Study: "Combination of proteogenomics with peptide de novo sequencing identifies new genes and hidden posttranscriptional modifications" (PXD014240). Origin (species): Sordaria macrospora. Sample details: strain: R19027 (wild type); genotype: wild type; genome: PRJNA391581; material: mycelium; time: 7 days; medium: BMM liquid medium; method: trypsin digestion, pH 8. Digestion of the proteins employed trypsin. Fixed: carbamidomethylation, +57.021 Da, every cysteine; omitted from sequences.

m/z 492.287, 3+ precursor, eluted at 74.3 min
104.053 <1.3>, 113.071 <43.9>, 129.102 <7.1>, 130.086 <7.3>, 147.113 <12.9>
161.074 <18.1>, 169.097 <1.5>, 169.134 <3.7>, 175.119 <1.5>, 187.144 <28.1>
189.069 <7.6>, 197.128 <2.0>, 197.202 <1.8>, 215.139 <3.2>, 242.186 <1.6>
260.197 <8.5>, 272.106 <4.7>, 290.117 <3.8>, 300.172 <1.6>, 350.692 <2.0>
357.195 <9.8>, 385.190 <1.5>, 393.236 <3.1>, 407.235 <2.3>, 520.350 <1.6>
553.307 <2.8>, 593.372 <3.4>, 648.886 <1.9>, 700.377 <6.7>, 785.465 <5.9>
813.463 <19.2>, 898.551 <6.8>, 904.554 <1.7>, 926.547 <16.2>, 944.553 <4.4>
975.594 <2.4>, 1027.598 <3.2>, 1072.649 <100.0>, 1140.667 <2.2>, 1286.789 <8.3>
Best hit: GMTIPALRDFILK
Assignment confidence: 0.99
PTMs: none
Chemical formula: C68H115N17O17S
Monoisotopic mass: 1473.8378 Da
Cleavages seen: 9 of 12
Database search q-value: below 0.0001
Species: Sordaria macrospora
Matched peaks:
y9: 1072.65
y3^2+: 187.14
a2: 161.07
y1: 147.11
y2: 260.20
y11: 1286.79
b2: 189.07
y1-17: 130.09
y1-18: 129.10
int(PALRDF): 700.38
b3-18: 272.11
b3: 290.12
y10^2+: 593.37
int(TI): 215.14
int(PALRD): 553.31
y8: 975.59
int(TI-18): 197.13
y7: 904.55
y4: 520.35
y2-18: 242.19
int(PA): 169.10
b4-18: 385.19
immonium M: 104.05